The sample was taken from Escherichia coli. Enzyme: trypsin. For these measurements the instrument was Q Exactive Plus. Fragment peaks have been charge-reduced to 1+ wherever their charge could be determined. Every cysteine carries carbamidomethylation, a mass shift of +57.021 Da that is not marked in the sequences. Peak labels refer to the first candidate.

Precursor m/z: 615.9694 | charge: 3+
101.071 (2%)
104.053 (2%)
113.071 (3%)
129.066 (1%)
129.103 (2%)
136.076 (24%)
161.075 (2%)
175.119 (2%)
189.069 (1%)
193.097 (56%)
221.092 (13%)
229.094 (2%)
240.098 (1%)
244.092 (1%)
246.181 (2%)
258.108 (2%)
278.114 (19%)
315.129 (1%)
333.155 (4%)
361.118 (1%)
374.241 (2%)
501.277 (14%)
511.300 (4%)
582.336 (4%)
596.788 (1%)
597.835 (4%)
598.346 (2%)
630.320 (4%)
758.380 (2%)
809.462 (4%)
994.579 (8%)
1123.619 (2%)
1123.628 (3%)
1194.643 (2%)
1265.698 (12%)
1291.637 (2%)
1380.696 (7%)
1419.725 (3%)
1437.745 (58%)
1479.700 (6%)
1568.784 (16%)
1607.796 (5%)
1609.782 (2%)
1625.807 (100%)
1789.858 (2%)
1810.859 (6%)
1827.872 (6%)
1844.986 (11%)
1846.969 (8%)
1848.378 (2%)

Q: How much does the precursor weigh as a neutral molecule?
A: Taking the proton mass 1.00728 off the m/z and then multiplying by 3 gives 1844.886 Da.

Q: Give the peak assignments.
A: {"y2 +VK": 246.181, "y3 +Q": 374.241, "y4 +H": 511.300, "y5 +A": 582.336, "y7 +NI": 809.462, "y9 +GK": 994.579, "y10 +E": 1123.619, "y11(2+) +A": 597.835, "y12 +A": 1265.698, "y14 +GD": 1437.745, "y15 +M": 1568.784, "y16 +G": 1625.807, "b2 +GY": 221.092, "b3 +G": 278.114, "y1-18": 129.103, "y14-18": 1419.725, "y16-18": 1607.796, "a2": 193.097, "int GM-28": 161.075, "int GM": 189.069, "int GDA": 244.092, "int DAA": 258.108, "int GDAA": 315.129, "int GMGD": 361.118, "imm(Q)": 101.071, "imm(M)": 104.053, "imm(Y)": 136.076}

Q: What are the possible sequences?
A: GYGMGDAAEGKNIAHQVK (very high)

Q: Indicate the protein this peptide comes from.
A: Pyruvate dehydrogenase E1 component (aceE, P0AFG9), residues 394 to 411.

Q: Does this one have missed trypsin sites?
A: 1 skipped, after K11.

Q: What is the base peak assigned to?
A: m/z 1625.807 is y16: the last 16 residues (GMGDAAEGKNIAHQVK), charge 1+.